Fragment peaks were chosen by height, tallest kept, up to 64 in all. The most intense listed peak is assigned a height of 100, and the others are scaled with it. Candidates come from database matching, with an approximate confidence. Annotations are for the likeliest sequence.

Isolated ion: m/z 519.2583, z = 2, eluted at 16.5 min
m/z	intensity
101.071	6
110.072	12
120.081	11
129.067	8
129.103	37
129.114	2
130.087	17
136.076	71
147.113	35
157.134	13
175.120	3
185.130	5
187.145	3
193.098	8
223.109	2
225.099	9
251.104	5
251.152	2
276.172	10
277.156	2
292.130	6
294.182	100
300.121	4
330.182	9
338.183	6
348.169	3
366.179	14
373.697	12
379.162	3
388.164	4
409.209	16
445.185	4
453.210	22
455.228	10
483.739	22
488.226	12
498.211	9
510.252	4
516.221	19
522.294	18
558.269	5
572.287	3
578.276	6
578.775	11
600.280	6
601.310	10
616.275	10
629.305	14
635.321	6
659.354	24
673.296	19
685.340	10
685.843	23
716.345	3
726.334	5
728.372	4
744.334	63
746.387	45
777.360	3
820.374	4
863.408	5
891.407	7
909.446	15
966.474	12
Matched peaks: 147.113 [y1 +K], 294.182 [y2 +F], 409.209 [y3 +D], 522.294 [y4 +I], 659.354 [y5 +H], 330.182 [y5++], 746.387 [y6 +S], 373.697 [y6++], 909.446 [y7 +Y], 455.228 [y7++], 966.474 [y8 +G], 483.739 [y8++], 129.067 [b2 +AG], 292.130 [b3 +Y], 379.162 [b4 +S], 516.221 [b5 +H], 629.305 [b6 +I], 744.334 [b7 +D], 891.407 [b8 +F], 129.103 [y1-H2O], 130.087 [y1-NH3], 276.172 [y2-H2O], 277.156 [y2-NH3], 728.372 [y6-H2O], 498.211 [b5-H2O], 101.071 [a2], 488.226 [a5], 601.310 [a6], 863.408 [a8], 510.252 [p-H2O++], 223.109 [int YS-CO], 225.099 [int SH], 251.104 [int YS], 251.152 [int HI], 338.183 [int SHI], 366.179 [int HID], 388.164 [int YSH], 445.185 [int GYSH], 453.210 [int SHID], 110.072 [imm H], 120.081 [imm F], 136.076 [imm Y]
Candidate: AGYSHIDFK (0.99)
PTMs: none | Molecular formula: C48H68N12O14 | Theoretical neutral mass: 1036.4978 Da | Error: +4.1 ppm | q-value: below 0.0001 | Species: Methanococcus maripaludis | Measured neutral mass: 1036.502 Da | Order not fixed by the main ion series: none

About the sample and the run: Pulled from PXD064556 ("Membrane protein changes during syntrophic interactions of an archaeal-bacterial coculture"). Organisms in this study: Nitratidesulfovibrio vulgaris str. Hildenborough and Methanococcus maripaludis S2. Protein digestion was performed with trypsin. Note that the data were acquired on Orbitrap Exploris 480 with HCD fragmentation.